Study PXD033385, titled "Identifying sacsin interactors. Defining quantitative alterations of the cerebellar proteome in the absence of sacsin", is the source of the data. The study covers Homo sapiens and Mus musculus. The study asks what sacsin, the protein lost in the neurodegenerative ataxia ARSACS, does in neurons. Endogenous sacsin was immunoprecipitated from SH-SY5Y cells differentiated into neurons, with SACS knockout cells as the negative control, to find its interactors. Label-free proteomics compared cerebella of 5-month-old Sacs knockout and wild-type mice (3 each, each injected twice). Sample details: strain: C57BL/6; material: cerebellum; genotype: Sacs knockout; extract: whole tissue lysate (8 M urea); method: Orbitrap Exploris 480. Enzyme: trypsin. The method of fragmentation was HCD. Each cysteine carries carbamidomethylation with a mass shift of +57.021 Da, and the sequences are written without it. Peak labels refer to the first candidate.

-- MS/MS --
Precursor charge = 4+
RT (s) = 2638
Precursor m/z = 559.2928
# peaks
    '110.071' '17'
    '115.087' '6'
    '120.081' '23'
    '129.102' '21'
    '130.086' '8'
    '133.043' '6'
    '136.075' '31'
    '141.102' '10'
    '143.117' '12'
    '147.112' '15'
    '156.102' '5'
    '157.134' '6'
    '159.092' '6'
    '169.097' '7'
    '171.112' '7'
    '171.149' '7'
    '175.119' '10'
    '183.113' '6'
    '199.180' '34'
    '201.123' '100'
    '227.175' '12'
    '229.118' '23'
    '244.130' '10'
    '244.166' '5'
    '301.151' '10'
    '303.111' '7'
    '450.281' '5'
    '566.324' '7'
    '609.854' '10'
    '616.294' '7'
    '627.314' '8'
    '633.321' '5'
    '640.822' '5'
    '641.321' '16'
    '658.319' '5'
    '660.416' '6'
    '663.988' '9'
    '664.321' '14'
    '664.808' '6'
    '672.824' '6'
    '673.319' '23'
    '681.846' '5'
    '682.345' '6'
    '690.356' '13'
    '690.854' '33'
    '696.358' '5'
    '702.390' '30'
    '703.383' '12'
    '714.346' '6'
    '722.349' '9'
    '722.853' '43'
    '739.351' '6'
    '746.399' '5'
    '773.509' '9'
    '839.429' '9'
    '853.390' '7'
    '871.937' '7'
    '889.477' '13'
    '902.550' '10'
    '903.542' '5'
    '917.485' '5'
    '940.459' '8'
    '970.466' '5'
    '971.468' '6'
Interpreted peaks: 110.071: imm H; 120.081: imm F; 129.102: y1-18; 130.086: y1-17; 133.043: imm C(cam); 136.075: imm Y; 147.112: y1; 199.180: a2; 227.175: b2; 244.166: y2; 566.324: y9^2; 609.854: y10^2; 627.314: y15^3; 660.416: y5; 664.321: b16^3; 739.351: b6; 773.509: y6; 853.390: b7; 871.937: y14^2; 902.550: y7; 940.459: y15^2
Shortlist:
- IIQHCSNYSTQELLRFPK [probable]
Chemical formula: C99H156N28O29S
Precursor error: +4.8 ppm
Cleavages seen: 12 of 17
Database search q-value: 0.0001